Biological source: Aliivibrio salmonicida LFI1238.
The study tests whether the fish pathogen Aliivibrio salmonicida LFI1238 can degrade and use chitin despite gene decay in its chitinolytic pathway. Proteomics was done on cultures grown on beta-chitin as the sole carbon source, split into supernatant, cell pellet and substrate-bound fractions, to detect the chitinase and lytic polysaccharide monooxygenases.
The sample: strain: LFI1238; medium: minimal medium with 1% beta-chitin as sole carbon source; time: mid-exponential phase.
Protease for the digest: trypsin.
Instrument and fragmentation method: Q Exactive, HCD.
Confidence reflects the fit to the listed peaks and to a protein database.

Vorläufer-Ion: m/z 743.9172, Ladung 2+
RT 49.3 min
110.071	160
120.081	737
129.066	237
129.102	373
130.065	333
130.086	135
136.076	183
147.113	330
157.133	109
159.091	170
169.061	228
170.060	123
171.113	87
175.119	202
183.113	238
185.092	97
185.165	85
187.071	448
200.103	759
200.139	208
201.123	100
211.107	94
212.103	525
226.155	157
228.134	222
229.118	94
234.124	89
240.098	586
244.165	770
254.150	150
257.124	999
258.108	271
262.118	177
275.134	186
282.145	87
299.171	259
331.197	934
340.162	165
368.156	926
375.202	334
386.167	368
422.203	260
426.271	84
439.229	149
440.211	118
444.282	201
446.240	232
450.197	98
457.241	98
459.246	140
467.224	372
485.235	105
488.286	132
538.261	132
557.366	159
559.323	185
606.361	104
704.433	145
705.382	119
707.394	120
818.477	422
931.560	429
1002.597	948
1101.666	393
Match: EGAQVAINFLLSPK (confidence 99%)
Modified residues: none
Chemical formula: C68H111N17O20
Calculated monoisotopic mass: 1485.8191 Da
Mass error: +0.5 ppm
Cleavages seen: 12 of 13
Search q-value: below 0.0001
Protein: Exported protein (VSAL_II0361, B6EQY5)
Species: Aliivibrio salmonicida
Annotation: 120.081 is imm(F), 129.066 is int. GA, 129.102 is y1-H2O, 130.086 is y1-NH3, 147.113 is y1, 169.061 is b2-H2O, 171.113 is int. VA, 183.113 is int. LS-H2O, 185.092 is int. SP, 187.071 is b2, 200.103 is int. AQ, 200.139 is int. QV-CO, 201.123 is int. LS, 226.155 is y2-H2O, 228.134 is int. QV, 234.124 is int. NF-CO, 240.098 is b3-H2O, 244.165 is y2, 257.124 is int. GAQ, 258.108 is b3, 262.118 is int. NF, 299.171 is int. AQV, 331.197 is y3, 368.156 is b4-H2O, 375.202 is int. INF, 386.167 is b4, 426.271 is y4-H2O, 444.282 is y4, 446.240 is int. AINF, 457.241 is a5, 467.224 is b5-H2O, 485.235 is b5, 488.286 is int. INFL, 538.261 is b6-H2O, 557.366 is y5, 606.361 is y11-H2O^2, 704.433 is y6, 818.477 is y7, 931.560 is y8, 1002.597 is y9, 1101.666 is y10